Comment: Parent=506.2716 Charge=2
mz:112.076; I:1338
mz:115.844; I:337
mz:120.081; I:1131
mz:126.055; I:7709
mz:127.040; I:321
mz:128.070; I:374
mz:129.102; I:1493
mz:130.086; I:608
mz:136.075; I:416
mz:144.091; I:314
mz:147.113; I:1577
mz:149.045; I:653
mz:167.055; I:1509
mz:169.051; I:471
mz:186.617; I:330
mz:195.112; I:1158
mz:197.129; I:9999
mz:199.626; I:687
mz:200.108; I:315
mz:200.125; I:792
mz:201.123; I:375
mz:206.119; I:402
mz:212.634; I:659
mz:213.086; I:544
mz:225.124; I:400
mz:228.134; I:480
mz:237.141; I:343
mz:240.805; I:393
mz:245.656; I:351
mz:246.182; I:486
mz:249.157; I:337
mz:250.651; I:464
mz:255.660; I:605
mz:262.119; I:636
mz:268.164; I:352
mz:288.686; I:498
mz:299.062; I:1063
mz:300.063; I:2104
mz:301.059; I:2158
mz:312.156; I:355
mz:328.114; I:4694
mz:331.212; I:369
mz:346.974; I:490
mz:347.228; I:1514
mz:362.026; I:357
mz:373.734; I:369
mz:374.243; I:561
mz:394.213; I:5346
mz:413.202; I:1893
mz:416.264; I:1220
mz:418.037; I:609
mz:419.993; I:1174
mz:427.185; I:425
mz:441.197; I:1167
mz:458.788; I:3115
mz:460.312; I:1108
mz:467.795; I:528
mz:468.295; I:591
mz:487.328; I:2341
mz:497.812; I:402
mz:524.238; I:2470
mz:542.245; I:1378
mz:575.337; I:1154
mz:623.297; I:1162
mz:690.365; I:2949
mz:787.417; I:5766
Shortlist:
#1 PVDDPIVEK	0.95
Mods: none | Calculated monoisotopic mass: 1010.5284 Da | Error: +0.2 ppm | Explained intensity: 19% | Backbone bonds with an ion: 5 of 8 | Protein: Cyanamide hydratase, putative (AFUA_7G06270, Q4WGU6) | Position in protein: 42-50 | Measured neutral mass: 1010.529 Da | Peptide ends: one end was not made by the enzyme | Residues whose order the peaks leave open: P1-V2, I6-E8
Peak identities: {"129.102": "y1-18", "130.086": "y1-17", "147.113": "y1", "197.129": "b2", "312.156": "b3", "427.185": "b4", "524.238": "b5"}

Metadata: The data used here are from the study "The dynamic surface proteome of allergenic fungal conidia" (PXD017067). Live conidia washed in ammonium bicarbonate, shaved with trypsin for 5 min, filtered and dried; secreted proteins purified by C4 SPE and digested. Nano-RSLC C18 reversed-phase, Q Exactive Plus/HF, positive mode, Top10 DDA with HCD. The enzyme used for digestion was trypsin.